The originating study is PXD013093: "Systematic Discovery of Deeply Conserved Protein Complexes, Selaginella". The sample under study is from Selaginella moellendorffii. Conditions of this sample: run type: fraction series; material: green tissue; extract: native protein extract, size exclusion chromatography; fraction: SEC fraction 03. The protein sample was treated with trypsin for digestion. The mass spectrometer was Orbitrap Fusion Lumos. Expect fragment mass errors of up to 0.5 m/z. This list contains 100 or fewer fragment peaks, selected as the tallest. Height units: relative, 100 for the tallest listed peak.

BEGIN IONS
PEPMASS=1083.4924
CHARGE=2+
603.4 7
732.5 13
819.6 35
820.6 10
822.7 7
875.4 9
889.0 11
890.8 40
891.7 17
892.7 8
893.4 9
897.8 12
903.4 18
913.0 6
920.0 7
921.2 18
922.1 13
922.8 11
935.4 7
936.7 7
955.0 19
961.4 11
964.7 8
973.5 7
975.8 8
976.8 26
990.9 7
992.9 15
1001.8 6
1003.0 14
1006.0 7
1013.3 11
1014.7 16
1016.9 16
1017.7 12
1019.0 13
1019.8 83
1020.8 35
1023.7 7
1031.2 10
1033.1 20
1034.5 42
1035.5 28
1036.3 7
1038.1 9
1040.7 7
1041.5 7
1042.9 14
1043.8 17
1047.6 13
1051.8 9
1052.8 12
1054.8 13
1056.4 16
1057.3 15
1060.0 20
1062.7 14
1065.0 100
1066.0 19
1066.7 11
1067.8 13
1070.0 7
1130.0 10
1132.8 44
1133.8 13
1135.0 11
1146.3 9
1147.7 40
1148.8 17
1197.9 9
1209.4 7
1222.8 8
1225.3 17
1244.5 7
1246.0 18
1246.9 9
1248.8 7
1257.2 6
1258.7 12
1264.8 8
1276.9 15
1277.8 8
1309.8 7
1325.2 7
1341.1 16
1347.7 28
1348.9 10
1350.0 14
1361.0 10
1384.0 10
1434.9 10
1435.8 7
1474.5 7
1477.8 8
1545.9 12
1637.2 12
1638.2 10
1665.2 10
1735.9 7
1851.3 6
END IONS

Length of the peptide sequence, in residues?
Its length is 20 residues.

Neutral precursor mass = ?
2164.970 Da, which is the difference m/z − 1.00728 multiplied by 2.

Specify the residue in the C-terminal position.
Lysine (K).

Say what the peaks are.
- 603.4: y(6)
- 732.5: y(7) +E
- 819.6: y(8) +S
- 890.8: y(9) +A
- 1019.8: y(10) +E
- 1132.8: y(11) +I
- 1246.0: y(12) +L
- 1361.0: y(13) +D
- 976.8: y(18)++
- 1034.5: b(9)
- 1147.7: b(10) +I
- 1276.9: b(11) +E
- 1347.7: b(12) +A
- 1434.9: b(13) +S
- 1735.9: b(16) +ETA
- 1001.8: y(10)-H2O
- 903.4: b(8)-H2O
- 1258.7: b(11)-H2O
- 1545.9: b(14)-H2O
- 893.4: a(8)
- 1248.8: a(11)
- 820.6: y(8) isotope
- 891.7: y(9) isotope
- 1020.8: y(10) isotope
- 1035.5: b(9) isotope
- 1133.8: y(11) isotope
- 1148.8: b(10) isotope
- 1246.9: y(12) isotope
- 1277.8: b(11) isotope
- 1348.9: b(12) isotope
- 1435.8: b(13) isotope

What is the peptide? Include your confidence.
DVDAEM[Oxidation]EDLIEASETANAVK
Estimated probability: 99%

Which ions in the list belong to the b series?
b9, b10, b11, b12, b13 and b16.